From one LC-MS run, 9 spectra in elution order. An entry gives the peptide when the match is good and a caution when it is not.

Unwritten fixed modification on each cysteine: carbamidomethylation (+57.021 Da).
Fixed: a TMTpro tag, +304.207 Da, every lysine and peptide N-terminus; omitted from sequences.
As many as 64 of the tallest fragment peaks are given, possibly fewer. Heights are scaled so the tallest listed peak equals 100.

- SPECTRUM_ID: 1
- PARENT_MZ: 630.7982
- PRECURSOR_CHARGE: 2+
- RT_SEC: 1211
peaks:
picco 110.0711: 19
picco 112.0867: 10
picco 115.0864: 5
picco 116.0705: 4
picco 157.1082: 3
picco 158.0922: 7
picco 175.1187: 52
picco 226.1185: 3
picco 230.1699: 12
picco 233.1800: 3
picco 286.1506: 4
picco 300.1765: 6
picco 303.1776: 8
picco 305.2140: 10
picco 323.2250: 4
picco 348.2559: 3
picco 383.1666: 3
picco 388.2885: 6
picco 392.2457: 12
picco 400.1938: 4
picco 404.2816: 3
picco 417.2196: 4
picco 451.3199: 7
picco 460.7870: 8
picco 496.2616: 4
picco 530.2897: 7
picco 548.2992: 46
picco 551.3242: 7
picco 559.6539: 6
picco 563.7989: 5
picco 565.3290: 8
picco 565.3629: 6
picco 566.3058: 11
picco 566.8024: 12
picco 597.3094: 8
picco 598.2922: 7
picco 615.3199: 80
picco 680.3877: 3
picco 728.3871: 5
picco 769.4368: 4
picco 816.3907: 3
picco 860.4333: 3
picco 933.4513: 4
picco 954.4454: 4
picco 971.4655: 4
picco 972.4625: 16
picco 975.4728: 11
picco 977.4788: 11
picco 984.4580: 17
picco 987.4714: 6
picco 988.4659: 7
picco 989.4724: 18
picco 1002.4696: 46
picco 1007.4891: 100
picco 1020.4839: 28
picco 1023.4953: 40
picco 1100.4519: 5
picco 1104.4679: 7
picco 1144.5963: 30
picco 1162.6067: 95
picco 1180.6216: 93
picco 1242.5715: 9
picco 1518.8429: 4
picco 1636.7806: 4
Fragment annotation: {"175.12": "y1", "303.18": "y2", "417.22": "y3", "615.32": "y5", "392.25": "b1", "157.11": "y1-H2O", "158.09": "y1-NH3", "286.15": "y2-NH3", "400.19": "y3-NH3", "597.31": "y5-H2O", "598.29": "y5-NH3", "548.30": "b3-H3PO4", "112.09": "Imm-R-NH3", "305.21": "tag ion"}
Peptide: SSS(ph)PTNQR (strong, 90%) or SS(ph)SPTNQR (very weak, 10%)
Same sequence; the site is what is uncertain.
Measured neutral mass: 1259.582 Da

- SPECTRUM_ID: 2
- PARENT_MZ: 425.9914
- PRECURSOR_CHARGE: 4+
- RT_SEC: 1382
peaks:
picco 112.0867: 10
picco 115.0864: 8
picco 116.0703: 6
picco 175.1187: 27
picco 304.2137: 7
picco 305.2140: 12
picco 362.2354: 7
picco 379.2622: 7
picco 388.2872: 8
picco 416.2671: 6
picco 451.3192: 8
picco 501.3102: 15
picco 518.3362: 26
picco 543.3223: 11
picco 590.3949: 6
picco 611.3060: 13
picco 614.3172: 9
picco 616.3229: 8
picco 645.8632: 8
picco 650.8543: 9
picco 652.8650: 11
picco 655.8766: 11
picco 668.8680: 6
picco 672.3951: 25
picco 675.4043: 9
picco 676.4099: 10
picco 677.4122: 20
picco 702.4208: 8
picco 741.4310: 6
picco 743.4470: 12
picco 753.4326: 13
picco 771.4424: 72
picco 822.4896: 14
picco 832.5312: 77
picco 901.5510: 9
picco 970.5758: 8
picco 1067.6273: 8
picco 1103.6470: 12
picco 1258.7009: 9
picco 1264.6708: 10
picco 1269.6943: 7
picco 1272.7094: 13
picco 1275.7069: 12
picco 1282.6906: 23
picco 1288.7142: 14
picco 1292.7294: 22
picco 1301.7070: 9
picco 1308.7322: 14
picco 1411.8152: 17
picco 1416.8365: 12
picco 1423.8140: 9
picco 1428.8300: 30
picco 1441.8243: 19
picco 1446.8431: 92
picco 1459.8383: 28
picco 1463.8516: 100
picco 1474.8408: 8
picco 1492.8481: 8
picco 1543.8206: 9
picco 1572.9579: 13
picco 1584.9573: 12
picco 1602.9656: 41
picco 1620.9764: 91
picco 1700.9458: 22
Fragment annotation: {"175.12": "y1", "304.21": "y2++", "832.53": "y4", "362.24": "b1", "518.34": "b2", "702.42": "b4", "590.39": "y2-NH3", "901.55": "y5-H3PO4", "543.32": "y7-H3PO4++", "501.31": "b2-NH3", "771.44": "b5-H3PO4", "1700.95": "parent", "112.09": "Imm-R-NH3", "305.21": "tag ion"}
Peptide: GRPSS(ph)PQKR (very strong, 99%)
Measured neutral mass: 1699.936 Da

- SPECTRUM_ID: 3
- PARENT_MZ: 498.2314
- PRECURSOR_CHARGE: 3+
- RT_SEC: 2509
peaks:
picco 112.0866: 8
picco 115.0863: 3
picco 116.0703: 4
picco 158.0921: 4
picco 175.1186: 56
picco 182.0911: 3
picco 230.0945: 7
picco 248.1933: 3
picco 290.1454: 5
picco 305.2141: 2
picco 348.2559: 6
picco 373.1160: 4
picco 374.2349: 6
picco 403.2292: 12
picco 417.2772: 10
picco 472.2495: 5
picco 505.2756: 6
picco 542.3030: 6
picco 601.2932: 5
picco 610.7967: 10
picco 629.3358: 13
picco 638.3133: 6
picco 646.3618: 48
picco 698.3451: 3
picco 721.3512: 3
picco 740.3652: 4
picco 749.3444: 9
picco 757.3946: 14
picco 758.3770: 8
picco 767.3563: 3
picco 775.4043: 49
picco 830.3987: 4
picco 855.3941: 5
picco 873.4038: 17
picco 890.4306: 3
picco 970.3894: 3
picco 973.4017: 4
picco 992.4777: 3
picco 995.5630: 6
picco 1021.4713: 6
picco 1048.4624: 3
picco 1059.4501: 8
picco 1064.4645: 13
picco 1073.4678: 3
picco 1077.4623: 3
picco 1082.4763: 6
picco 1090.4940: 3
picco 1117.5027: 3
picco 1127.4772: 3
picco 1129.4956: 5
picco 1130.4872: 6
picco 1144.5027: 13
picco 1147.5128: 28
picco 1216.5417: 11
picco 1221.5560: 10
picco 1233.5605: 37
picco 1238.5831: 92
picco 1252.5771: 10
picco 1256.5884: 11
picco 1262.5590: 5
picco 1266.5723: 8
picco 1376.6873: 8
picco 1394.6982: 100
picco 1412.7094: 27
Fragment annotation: {"175.12": "y1", "290.15": "y2", "403.23": "y3", "646.36": "y5", "775.40": "y6", "890.43": "y7", "1021.47": "y8", "158.09": "y1-NH3", "542.30": "y4-NH3", "629.34": "y5-NH3", "757.39": "y6-H2O", "758.38": "y6-NH3", "873.40": "y7-NH3", "505.28": "b2-H3PO4", "749.34": "b4-H3PO4", "992.48": "b6-H3PO4", "610.80": "b8-H3PO4++", "472.25": "int(SRLD)", "112.09": "Imm-R-NH3", "305.21": "tag ion"}
Peptide: S(ph)MDESRLDR (very strong, 99%)
Measured neutral mass: 1491.672 Da

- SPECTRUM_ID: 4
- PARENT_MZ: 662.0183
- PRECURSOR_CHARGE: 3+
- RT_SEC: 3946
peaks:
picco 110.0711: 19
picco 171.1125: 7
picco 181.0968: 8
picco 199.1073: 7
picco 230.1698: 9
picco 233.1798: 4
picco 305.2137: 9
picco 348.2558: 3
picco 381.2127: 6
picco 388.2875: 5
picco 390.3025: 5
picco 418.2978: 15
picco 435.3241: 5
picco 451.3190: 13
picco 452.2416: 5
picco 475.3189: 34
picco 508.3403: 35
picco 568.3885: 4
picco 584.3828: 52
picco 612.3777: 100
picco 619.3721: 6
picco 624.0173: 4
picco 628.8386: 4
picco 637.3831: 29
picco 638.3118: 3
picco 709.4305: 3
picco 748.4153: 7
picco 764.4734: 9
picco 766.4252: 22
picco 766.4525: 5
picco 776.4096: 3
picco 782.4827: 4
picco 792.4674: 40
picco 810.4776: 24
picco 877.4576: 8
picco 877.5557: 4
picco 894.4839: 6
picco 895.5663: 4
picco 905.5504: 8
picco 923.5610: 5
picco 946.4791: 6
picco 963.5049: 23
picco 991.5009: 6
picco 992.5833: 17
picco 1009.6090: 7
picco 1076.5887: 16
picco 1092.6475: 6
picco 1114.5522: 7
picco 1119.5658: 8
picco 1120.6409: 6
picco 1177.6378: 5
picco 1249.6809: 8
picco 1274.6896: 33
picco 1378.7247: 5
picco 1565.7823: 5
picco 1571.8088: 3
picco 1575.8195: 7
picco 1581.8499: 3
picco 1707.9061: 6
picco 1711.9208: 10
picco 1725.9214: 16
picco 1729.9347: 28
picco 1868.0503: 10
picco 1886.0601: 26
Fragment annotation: {"451.32": "y1", "508.34": "y2", "637.38": "y3", "766.43": "y4", "894.48": "y5", "638.31": "y8++", "418.30": "b1", "475.32": "b2", "612.38": "b3", "709.43": "b4", "810.48": "b5", "923.56": "b6", "619.37": "y3-H2O", "748.42": "y4-H2O", "877.46": "y5-NH3", "963.50": "y6-H3PO4", "1076.59": "y7-H3PO4", "1177.64": "y8-H3PO4", "1274.69": "y9-H3PO4", "792.47": "b5-H2O", "905.55": "b6-H2O", "992.58": "b7-H3PO4", "1120.64": "b8-H3PO4", "1249.68": "b9-H3PO4", "1378.72": "b10-H3PO4", "390.30": "a1", "584.38": "a3", "782.48": "a5", "895.57": "a6", "171.11": "int(PT-CO)", "181.10": "int(PT-H2O)", "199.11": "int(PT)", "110.07": "Imm-H", "305.21": "tag ion"}
Peptide: LGHPTLS(ph)QEEGK (very strong, 99%)
Measured neutral mass: 1983.033 Da

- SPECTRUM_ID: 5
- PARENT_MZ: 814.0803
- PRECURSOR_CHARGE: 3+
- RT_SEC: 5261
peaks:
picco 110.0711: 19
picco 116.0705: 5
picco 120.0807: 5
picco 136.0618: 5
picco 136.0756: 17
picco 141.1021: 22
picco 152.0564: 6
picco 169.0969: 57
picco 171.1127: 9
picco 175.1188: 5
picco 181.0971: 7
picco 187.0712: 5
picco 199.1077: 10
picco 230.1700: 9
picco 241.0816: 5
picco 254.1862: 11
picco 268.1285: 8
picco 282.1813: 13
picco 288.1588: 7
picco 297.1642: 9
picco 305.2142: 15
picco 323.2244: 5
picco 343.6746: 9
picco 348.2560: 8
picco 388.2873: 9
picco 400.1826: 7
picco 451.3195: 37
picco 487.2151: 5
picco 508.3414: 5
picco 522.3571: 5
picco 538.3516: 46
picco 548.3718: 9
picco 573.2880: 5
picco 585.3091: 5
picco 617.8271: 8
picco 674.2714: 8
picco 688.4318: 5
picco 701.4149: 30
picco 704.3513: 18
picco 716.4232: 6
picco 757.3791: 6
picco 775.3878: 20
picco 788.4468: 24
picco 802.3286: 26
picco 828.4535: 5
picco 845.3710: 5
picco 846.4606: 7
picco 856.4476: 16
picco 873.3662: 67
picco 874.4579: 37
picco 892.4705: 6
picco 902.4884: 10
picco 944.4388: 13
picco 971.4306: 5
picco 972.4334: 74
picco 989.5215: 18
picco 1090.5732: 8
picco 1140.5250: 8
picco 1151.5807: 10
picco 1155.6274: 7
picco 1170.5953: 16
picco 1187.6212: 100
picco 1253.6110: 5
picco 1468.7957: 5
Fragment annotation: {"451.32": "y1", "538.35": "y2", "701.41": "y3", "788.45": "y4", "902.49": "y5", "989.52": "y6", "1090.57": "y7", "1187.62": "y8", "1468.80": "y11", "674.27": "b3", "802.33": "b4", "873.37": "b5", "972.43": "b6", "1140.53": "b8", "1253.61": "b9", "1170.60": "y8-NH3", "585.31": "y8-H2O++", "704.35": "b4-H3PO4", "775.39": "b5-H3PO4", "874.46": "b6-H3PO4", "1155.63": "b9-H3PO4", "845.37": "a5", "944.44": "a6", "141.10": "int(PA-CO)", "169.10": "int(PA)", "171.11": "int(AV)", "181.10": "int(PT-H2O)", "199.11": "int(PT)", "282.18": "int(PAI)", "400.18": "int(PTSN)", "487.22": "int(PTSNS)", "136.08": "Imm-Y", "305.21": "tag ion"}
Peptide: SS(ph)DQAVPAIPTSNSYSK (moderate, 70%) or S(ph)SDQAVPAIPTSNSYSK (very weak, 25%)
Same sequence; the site is what is uncertain.
Measured neutral mass: 2439.219 Da

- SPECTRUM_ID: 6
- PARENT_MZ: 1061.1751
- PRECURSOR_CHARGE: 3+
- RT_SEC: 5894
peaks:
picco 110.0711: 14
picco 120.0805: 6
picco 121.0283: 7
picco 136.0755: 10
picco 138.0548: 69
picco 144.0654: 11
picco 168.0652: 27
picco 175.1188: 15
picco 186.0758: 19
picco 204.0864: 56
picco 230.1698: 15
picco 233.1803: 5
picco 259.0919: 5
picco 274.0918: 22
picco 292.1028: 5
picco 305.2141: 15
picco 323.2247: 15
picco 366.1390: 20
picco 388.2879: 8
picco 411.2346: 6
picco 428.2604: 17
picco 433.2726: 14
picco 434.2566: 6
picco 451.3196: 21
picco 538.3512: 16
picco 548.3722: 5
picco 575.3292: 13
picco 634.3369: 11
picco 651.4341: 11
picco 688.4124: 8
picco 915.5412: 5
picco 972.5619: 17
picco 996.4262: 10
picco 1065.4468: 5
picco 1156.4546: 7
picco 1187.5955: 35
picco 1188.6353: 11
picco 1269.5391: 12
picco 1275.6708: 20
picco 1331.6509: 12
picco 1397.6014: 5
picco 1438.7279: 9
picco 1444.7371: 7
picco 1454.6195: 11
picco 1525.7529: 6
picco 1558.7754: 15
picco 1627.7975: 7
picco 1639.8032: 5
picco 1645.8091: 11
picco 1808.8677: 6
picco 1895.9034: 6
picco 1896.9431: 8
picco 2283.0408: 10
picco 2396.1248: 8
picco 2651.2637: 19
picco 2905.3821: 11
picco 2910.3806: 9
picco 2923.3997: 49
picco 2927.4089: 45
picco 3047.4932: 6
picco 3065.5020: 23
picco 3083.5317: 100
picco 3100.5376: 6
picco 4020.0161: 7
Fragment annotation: {"175.12": "y1", "428.26": "y4", "575.33": "y5", "688.41": "y6", "915.54": "y8", "972.56": "y9", "1188.64": "y11", "1275.67": "y12", "1438.73": "y13", "1525.75": "y14", "1639.80": "y15", "1896.94": "y18", "433.27": "b1", "411.23": "y4-NH3", "2651.26": "y25-H3PO4", "1187.60": "b8-H3PO4", "1331.65": "b10-H3PO4", "1444.74": "b11-H3PO4", "1558.78": "b12-H3PO4", "1645.81": "b13-H3PO4", "1808.87": "b14-H3PO4", "1895.90": "b15-H3PO4", "2283.04": "b19-H3PO4", "2396.12": "b20-H3PO4", "120.08": "Imm-F", "136.08": "Imm-Y", "305.21": "tag ion"}
Peptide: QPS(ph)RESTDGSINSYSSEGNLIFPGVR (weak, 45%) or QPSRES(ph)TDGSINSYSSEGNLIFPGVR (weak, 40%) or QPSREST(ph)DGSINSYSSEGNLIFPGVR (very weak, 10%)
Same sequence; the site is what is uncertain.
Measured neutral mass: 3180.503 Da

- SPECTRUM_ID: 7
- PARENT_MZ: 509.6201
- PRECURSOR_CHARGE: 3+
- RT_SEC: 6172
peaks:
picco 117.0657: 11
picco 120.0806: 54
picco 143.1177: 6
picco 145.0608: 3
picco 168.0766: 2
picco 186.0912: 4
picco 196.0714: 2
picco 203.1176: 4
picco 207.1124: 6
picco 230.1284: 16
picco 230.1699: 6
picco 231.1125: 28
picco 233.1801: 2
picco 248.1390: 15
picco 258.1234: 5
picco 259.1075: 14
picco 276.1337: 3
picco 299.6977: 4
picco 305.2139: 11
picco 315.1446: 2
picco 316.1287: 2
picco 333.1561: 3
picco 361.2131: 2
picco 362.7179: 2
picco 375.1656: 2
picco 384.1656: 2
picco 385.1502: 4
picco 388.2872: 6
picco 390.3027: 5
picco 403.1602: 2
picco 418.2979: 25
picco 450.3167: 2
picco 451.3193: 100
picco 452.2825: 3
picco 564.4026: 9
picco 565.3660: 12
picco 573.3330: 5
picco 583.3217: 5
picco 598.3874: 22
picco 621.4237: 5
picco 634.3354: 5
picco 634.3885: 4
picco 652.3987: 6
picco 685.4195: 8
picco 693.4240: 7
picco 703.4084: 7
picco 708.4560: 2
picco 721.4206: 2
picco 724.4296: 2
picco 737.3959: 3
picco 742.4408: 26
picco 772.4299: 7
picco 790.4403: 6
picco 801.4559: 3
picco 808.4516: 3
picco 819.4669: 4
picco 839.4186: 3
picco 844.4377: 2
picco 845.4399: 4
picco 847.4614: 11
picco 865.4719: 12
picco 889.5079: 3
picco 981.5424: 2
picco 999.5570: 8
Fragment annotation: {"451.32": "y1", "564.40": "y2", "621.42": "y3", "708.46": "y4", "418.30": "b1", "565.37": "b2", "652.40": "b3", "634.39": "b3-H2O", "721.42": "b4-H3PO4", "808.45": "b5-H3PO4", "865.47": "b6-H3PO4", "390.30": "a1", "117.07": "int(SG-CO)", "145.06": "int(SG)", "120.08": "Imm-F", "305.21": "tag ion"}
Peptide: LFSS(ph)SGLK (strong, 90%) or LFS(ph)SSGLK (very weak, 5%)
Same sequence; the site is what is uncertain.
Measured neutral mass: 1525.838 Da

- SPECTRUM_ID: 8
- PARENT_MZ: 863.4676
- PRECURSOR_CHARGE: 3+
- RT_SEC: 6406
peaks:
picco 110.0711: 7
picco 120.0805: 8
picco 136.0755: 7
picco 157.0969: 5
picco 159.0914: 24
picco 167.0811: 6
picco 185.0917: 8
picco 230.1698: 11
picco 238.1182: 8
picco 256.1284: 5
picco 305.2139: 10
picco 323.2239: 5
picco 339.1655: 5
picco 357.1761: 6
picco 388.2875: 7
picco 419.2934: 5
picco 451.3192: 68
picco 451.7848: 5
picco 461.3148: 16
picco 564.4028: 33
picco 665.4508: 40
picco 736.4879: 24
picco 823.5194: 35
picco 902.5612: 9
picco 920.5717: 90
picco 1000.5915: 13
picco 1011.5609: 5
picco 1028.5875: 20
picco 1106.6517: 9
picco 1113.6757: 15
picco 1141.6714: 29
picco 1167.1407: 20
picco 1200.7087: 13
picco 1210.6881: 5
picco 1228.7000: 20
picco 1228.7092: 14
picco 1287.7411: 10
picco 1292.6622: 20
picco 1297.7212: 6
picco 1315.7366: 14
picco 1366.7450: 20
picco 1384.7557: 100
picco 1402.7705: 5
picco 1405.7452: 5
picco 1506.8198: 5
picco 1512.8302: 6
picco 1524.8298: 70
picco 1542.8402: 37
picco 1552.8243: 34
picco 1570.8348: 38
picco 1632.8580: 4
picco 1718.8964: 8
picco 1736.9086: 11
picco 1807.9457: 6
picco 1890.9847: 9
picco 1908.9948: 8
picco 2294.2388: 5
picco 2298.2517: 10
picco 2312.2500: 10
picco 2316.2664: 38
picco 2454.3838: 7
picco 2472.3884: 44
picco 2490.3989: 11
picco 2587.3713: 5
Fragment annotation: {"451.32": "y1", "564.40": "y2", "665.45": "y3", "736.49": "y4", "823.52": "y5", "920.57": "y6", "1106.65": "y7", "461.31": "b1", "1028.59": "b6", "1141.67": "b7", "1228.70": "b8", "1315.74": "b9", "902.56": "y6-H2O", "451.78": "y6-H2O++", "1011.56": "b6-NH3", "1210.69": "b8-H2O", "1297.72": "b9-H2O", "1384.76": "b10-H3PO4", "1570.83": "b11-H3PO4", "1000.59": "a6", "1113.68": "a7", "1200.71": "a8", "1287.74": "a9", "157.10": "int(PS-CO)", "167.08": "int(PS-H2O)", "185.09": "int(PS)", "238.12": "int(PSA-H2O)", "256.13": "int(PSA)", "357.18": "int(PSAT)", "159.09": "Imm-W", "305.21": "tag ion"}
Peptide: RPPEMLLSSS(ph)WPSATLK (strong, 95%)
Measured neutral mass: 2587.381 Da

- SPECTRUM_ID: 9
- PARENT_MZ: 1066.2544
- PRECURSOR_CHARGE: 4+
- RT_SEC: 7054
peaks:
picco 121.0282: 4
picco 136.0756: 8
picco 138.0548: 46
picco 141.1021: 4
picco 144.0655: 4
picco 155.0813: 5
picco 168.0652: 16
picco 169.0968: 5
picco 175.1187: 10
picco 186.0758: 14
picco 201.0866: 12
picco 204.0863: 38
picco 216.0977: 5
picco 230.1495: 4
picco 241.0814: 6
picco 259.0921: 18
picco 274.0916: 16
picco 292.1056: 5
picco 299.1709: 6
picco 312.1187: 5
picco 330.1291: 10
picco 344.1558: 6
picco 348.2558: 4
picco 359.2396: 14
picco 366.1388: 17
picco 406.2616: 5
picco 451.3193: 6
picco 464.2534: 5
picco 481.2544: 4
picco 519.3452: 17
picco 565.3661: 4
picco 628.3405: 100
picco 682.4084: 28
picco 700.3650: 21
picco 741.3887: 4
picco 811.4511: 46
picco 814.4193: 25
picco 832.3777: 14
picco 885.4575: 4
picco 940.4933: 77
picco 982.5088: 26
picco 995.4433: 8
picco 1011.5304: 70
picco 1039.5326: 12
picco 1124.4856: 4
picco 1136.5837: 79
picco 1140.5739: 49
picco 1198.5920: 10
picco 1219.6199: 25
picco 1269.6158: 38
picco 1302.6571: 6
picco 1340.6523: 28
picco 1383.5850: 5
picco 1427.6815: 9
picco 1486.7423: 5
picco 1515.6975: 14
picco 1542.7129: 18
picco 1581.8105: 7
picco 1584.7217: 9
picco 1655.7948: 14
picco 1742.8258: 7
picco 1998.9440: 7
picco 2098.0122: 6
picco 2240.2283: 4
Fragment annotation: {"175.12": "y1", "359.24": "y3", "628.34": "y6", "814.42": "y7", "885.46": "y8", "982.51": "y9", "1039.53": "y10", "1136.58": "y11", "1515.70": "y14", "406.26": "b1", "519.35": "b2", "682.41": "b3", "811.45": "b4", "940.49": "b5", "1011.53": "b6", "1140.57": "b7", "1269.62": "b8", "1340.65": "b9", "1427.68": "b10", "1542.71": "b11", "1655.79": "b12", "1742.83": "b13", "1998.94": "b15", "2098.01": "b16", "1219.62": "y12-H3PO4", "1584.72": "y15-H3PO4", "141.10": "int(PA-CO)", "155.08": "int(PG)", "169.10": "int(PA)", "201.09": "int(EA)", "216.10": "int(SQ)", "241.08": "int(EE-H2O)", "259.09": "int(EE)", "299.17": "int(QVA)", "312.12": "int(EEA-H2O)", "330.13": "int(EEA)", "344.16": "int(SQQ)", "136.08": "Imm-Y"}
Peptide: TLYEEAEEASDISQQVANLAIS(ph)PTT(ph)PGPAWPGDALR (very strong, 98%)
Measured neutral mass: 4260.988 Da

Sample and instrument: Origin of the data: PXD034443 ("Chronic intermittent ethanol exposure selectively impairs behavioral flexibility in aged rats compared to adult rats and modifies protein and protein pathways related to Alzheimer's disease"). The sample was taken from Rattus norvegicus. Conditions of this sample: material: hippocampus; time: aged (70 weeks old at start); extract: phosphopeptide enrichment; tmt mix: ethanol gavage and water gavage rats; fraction: 11. The digest was prepared with trypsin. Acquisition was done on Q Exactive HF.